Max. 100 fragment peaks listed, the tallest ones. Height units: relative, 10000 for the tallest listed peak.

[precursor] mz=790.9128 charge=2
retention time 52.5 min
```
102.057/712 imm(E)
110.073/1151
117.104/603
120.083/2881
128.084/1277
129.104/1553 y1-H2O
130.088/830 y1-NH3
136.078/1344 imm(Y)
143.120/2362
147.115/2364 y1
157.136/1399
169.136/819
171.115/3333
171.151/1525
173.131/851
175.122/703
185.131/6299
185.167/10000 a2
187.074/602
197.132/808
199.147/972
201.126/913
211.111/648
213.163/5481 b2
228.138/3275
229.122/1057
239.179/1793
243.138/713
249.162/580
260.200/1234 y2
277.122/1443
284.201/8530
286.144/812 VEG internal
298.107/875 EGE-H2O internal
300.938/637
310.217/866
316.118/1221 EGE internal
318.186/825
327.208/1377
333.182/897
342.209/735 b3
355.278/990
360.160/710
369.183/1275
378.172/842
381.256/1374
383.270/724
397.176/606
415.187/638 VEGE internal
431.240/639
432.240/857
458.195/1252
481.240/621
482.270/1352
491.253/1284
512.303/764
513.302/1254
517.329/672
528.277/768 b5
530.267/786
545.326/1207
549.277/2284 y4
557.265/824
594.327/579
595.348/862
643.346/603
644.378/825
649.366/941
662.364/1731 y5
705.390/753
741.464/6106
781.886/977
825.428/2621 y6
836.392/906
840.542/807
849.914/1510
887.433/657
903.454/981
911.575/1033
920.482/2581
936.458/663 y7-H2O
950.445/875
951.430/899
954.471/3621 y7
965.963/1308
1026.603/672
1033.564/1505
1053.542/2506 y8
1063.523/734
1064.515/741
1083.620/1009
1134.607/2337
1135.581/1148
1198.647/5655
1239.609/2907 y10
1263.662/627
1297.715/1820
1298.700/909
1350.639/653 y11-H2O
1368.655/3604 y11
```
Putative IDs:
1. LVEGEVEYLC(+57.02)ELK (45%)
2. LVEGEVEYIC(+57.02)ELK (45%)

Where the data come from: The proteins underwent trypsin digestion. Fragmentation was carried out by HCD, with Q Exactive HF-X as the instrument.